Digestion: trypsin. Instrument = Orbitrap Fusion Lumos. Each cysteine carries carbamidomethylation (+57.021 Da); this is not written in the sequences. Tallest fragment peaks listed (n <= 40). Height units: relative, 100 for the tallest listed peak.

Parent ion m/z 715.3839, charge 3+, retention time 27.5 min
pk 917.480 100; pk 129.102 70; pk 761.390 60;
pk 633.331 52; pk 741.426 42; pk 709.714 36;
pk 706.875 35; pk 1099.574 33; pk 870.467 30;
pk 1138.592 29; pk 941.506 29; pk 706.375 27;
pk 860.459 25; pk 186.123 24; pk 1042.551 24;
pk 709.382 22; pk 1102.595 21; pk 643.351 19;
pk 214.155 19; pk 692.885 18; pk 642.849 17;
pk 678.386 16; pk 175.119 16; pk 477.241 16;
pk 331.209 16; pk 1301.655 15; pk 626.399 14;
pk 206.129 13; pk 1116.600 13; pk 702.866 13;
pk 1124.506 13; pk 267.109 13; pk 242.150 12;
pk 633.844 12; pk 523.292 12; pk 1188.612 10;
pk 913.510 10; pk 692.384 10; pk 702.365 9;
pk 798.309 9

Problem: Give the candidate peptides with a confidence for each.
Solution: SRGVIIDEATGKGVQGVTSNR
Confidence in the match: 99%
Close rivals: nothing close

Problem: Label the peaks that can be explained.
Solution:
* 175.119 = y1
* 477.241 = y4
* 633.331 = y6
* 761.390 = y7
* 860.459 = y8
* 917.480 = y9
* 523.292 = y10 2+
* 1102.595 = y11
* 702.365 = y14 2+
* 626.399 = b6
* 741.426 = b7
* 870.467 = b8
* 941.506 = b9
* 1042.551 = b10
* 1099.574 = b11
* 642.849 = b13 2+
* 692.384 = b14 2+
* 633.844 = b13-H2O 2+
* 913.510 = a9
* 709.382 = precursor-H2O 3+
* 709.714 = precursor-NH3 3+
* 186.123 = int. GK
* 643.351 = b13 2+ 13C
* 702.866 = y14 2+ 13C

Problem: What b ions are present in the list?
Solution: b6, b7, b8, b9, b10, b11, b13 and b14.

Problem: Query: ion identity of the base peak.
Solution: The ion y9 accounts for m/z 917.480: the last 9 residues (GVQGVTSNR), charge 1+.